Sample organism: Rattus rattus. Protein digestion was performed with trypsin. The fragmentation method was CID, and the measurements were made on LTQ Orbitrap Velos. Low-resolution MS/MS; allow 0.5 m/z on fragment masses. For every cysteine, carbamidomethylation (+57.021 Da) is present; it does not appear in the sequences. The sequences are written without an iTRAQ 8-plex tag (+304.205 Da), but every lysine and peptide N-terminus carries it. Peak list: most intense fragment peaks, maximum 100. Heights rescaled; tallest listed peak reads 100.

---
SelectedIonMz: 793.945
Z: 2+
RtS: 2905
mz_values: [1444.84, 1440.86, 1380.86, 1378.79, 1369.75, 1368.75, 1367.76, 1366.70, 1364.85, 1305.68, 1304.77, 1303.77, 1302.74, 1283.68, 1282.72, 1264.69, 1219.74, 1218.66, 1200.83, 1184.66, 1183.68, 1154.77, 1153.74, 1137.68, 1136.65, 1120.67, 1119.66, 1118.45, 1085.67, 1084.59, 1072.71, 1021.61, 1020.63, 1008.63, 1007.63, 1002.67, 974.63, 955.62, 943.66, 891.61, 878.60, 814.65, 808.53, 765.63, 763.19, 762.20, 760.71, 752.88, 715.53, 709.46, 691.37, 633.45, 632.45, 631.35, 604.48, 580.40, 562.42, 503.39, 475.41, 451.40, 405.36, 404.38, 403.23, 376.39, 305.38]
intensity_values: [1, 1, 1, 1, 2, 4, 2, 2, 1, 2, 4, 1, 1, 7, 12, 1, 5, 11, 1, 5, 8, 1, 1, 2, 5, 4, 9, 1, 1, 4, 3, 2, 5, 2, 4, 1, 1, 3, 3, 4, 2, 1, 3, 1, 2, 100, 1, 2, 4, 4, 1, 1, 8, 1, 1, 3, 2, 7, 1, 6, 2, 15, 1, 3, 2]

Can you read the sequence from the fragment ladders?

Precursor m/z = 793.945, charge = 2+, neutral mass = 1585.875 Da.

y ions: C-terminus first, starting mass water plus a proton (19.018):
y1 451.40: +432.38 = K(+304.21)
y2 580.40: +129.00 = E
y3 709.46: +129.06 = E
y4 808.53: +99.07 = V
y5 955.62: +147.09 = maybe F, or M(+15.99)
y6 1084.59: +128.97 = E
y7 1183.68: +99.09 = V
Taking the last y ion from MH+ leaves 403.20 = V with the terminal +304.21

Reading the b ions from the N-terminus, with a proton (1.007) as the start:
b1 404.38: +403.37 = V with the terminal +304.21
b2 503.39: +99.01 = V
b3 632.45: +129.06 = E
b5 878.60: +246.15 = a gap (could be D + M, or F + V, or M(+15.99) + V, in either order)
b6 1007.63: +129.03 = E
b7 1136.65: +129.02 = E
From: last b ion; to: whole peptide (MH+ - H2O); difference: 432.22 = K(+304.21)

Together the steps give VVE<147.09>VEEK, with each open stretch written as its mass.

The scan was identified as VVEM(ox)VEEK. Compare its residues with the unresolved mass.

147.09 = M(ox) (calculated 147.035)
Total: 1585.885 Da calculated, 1585.875 Da from the precursor.

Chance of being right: 0.99
Fragment ions:
404.38	b1
1119.66	b7-NH3
632.45	b3
1183.68	y7
503.39	b2
451.40	y1
1184.66	y7 M+1
1136.65	b7
1084.59	y6
709.46	y3
1007.63	b6
1120.67	b7-NH3 M+1
580.40	y2
808.53	y4
376.39	a1
955.62	y5
878.60	b5
1137.68	b7 M+1
1008.63	b6 M+1
405.36	b1 M+1
1085.67	y6 M+1
633.45	b3 M+1